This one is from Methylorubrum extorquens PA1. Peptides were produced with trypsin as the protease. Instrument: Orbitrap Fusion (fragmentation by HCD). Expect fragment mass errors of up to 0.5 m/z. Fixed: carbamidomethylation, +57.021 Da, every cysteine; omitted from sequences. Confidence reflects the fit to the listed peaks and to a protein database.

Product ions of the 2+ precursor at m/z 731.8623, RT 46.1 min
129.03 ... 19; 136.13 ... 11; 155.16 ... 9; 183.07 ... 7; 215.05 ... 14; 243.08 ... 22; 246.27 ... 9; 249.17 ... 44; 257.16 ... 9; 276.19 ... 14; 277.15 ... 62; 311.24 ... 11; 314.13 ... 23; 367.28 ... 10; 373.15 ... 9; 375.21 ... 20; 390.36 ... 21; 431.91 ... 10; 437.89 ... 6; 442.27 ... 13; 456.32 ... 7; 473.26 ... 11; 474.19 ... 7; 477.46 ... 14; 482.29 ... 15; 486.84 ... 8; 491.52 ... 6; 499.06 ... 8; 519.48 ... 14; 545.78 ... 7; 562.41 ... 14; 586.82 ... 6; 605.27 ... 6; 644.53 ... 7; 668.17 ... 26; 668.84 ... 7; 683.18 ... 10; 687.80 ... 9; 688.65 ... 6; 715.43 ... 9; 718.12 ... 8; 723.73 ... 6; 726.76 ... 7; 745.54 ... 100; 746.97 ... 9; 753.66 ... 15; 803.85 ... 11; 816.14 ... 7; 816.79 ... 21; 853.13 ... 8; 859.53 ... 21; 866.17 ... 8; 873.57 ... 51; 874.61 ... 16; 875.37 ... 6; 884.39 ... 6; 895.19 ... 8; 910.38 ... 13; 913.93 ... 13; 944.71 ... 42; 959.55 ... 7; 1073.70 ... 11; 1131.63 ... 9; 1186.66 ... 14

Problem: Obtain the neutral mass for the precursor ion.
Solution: Take the m/z, subtract 1.00728, multiply what remains by 2, and you get 1461.710 Da.

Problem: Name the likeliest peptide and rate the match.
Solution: LYLEAGAPESEGAR
Reliability: 99%
Other possibilities: none

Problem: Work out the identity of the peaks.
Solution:
745.54,y7
277.15,b2
873.57,y9
249.17,a2
944.71,y10
390.36,b3
816.79,y8
874.61,y9 isotope
519.48,b4 or y5
1186.66,y12
562.41,a5
1073.70,y11
136.13,imm Y
246.27,y2
491.52,a4

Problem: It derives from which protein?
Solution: Glycine--tRNA ligase alpha subunit (glyQ, A0AAX3WA08), residues 237 to 250.

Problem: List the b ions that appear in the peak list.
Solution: b2 and b3.

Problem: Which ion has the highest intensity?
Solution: m/z 745.54 corresponds to y7, i.e. the last 7 residues (PESEGAR), charge 1+.